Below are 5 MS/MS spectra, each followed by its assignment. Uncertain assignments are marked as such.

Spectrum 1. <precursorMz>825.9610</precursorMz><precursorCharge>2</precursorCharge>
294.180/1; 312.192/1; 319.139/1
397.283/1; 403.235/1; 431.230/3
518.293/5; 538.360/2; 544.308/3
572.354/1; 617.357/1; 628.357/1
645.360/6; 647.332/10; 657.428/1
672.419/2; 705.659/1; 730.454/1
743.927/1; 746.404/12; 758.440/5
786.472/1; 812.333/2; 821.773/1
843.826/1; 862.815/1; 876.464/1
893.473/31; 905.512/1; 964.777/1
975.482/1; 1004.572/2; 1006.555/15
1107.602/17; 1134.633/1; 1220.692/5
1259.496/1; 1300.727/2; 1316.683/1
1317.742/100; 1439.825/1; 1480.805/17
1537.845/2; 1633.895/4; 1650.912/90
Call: IGYPITLFVEK(+86.04)ER, 90%
PTMs: hydroxyisobutyrylation on K11
Chemical formula: C78H123N17O22
Theoretical neutral mass: 1649.9029 Da
Precursor mass error: +2.8 ppm
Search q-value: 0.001
From protein: Heat shock protein HSP 90-alpha (Hsp90aa1, P07901)
Location: 214-226
Precursor neutral mass: 1649.907 Da
Peak assignments: y10 at 1317.742, p at 1650.912, y6 at 893.473, y11 at 1480.805, y8 at 1107.602, y7 at 1006.555, y5 at 746.404, y4 at 647.332, b6 at 645.360, y3 at 518.293, b7 at 758.440, y9 at 1220.692, b5 at 544.308, b4 at 431.230, b9 at 1004.572, int PIT at 312.192, a7 at 730.454, int PIT-H2O at 294.180, b8 at 905.512, a4 at 403.235

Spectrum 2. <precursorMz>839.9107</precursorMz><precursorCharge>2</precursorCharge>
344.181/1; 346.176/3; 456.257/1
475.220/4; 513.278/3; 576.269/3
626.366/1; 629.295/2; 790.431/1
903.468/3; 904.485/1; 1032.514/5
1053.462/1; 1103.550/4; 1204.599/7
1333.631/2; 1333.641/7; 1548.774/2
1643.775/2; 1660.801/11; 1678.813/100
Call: MK(+86.04)ETAENYLGHTAK, 90%
PTMs: hydroxyisobutyrylation on K2
Chemical formula: C72H115N19O25S
Theoretical neutral mass: 1677.8032 Da
Precursor mass error: +2.2 ppm
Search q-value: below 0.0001
From protein: Stress-70 protein, mitochondrial (Hspa9, P38647)
Location: 174-187
Precursor neutral mass: 1677.807 Da
Peak assignments: p at 1678.813, y12 at 1333.641, y11 at 1204.599, y9 at 1032.514, y10 at 1103.550, b3 at 475.220, b2 at 346.176, b4 at 576.269, y8 at 903.468, y5 at 513.278, b5-H2O at 629.295, y6 at 626.366, b8 at 1053.462, y4 at 456.257

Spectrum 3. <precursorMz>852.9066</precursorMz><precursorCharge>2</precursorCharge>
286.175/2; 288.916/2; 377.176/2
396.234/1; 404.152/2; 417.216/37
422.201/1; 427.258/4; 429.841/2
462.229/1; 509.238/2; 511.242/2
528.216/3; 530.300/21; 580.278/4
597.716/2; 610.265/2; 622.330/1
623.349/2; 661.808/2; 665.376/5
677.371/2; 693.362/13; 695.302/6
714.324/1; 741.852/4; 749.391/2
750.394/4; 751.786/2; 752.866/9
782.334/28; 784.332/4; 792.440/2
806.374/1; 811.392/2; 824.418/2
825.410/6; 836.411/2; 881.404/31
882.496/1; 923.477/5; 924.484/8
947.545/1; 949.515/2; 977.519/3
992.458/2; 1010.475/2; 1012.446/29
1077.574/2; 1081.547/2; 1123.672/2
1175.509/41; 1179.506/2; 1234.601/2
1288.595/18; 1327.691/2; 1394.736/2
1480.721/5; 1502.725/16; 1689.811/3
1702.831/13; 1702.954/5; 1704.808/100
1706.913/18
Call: MAK(+86.04)LYMVSDASGSMK, 90%
PTMs: hydroxyisobutyrylation on K3
Chemical formula: C72H121N17O24S3
Theoretical neutral mass: 1703.7933 Da
Precursor mass error: +3.2 ppm
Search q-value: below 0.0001
From protein: Scinderin (Scin, Q60604)
Location: 248-262
Precursor neutral mass: 1703.799 Da
Peak assignments: p at 1704.808, y11 at 1175.509, b3 at 417.216, y9 at 881.404, y10 at 1012.446, y8 at 782.334, b4 at 530.300, y12 at 1288.595, y13 at 1502.725, b5 at 693.362, y7 at 695.302, b7 at 923.477, y6 at 580.278, y5 at 509.238, int AK(+86.04) at 286.175, b12-H2O++ at 661.808, int K(+86.04)LYM at 622.330, b13++ at 714.324, y4 at 422.201

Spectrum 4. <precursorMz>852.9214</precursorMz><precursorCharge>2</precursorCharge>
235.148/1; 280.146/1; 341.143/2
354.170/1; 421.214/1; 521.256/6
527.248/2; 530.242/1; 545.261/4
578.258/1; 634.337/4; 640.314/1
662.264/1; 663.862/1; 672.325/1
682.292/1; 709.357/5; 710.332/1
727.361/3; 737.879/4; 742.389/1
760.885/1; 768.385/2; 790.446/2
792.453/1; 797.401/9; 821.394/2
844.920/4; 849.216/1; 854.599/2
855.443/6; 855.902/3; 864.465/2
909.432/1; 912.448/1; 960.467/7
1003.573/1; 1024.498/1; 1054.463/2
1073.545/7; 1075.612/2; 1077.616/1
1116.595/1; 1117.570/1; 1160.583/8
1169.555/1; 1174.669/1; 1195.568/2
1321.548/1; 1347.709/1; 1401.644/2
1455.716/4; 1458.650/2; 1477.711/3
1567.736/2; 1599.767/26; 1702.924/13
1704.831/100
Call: ETQK(+58.01)SIYYITGESK, 75%
Precursor neutral mass: 1703.828 Da
Peak assignments: p at 1704.831, y7 at 797.401, y10 at 1160.583, y9 at 1073.545, y8 at 960.467, y5 at 521.256, b4 at 545.261, y6 at 634.337, y12++ at 737.879, b6-H2O at 727.361, b4-H2O at 527.248, b3-H2O at 341.143, b8-NH3 at 1054.463

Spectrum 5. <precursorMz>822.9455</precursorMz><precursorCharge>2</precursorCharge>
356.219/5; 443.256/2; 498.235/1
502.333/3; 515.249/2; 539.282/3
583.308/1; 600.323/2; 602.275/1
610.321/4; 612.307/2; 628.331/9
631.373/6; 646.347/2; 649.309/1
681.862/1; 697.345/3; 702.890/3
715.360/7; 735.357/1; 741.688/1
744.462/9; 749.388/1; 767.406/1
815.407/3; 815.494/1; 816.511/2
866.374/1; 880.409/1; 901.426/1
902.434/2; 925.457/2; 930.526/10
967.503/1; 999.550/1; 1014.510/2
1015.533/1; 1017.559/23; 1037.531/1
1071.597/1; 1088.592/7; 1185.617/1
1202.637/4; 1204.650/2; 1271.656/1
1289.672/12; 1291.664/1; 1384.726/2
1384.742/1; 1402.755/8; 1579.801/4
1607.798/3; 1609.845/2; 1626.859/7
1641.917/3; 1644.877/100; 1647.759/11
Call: ELISNASDALEK(+86.04)LR, 90%
PTMs: hydroxyisobutyrylation on K12
Chemical formula: C70H121N19O26
Theoretical neutral mass: 1643.8730 Da
Precursor mass error: +2.1 ppm
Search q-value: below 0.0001
From protein: Heat shock protein 75 kDa, mitochondrial (Trap1, Q9CQN1)
Location: 117-130
Precursor neutral mass: 1643.876 Da
Peak assignments: p at 1644.877, y8 at 1017.559, y11 at 1289.672, y7 at 930.526, y5 at 744.462, b6 at 628.331, y12 at 1402.755, y9 at 1088.592, b7 at 715.360, y4 at 631.373, b3 at 356.219, y10 at 1202.637, b6-H2O at 610.321, y3 at 502.333, b7-H2O at 697.345, b5-H2O at 539.282, b10 at 1014.510, b4 at 443.256, y11-H2O at 1271.656, y10-NH3 at 1185.617, y6 at 815.494, y8-H2O at 999.550, b9 at 901.426, y12-H2O at 1384.742

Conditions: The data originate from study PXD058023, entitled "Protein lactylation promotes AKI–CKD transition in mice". The sample was sourced from Mus musculus. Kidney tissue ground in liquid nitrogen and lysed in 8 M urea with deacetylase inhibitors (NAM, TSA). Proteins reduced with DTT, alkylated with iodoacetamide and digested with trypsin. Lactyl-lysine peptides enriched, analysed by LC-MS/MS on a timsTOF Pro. The proteins underwent trypsin digestion. Note that the instrument was timsTOF Pro. Peaks come from MaxQuant's processed lists, in which most multiply charged fragments are given as 1+.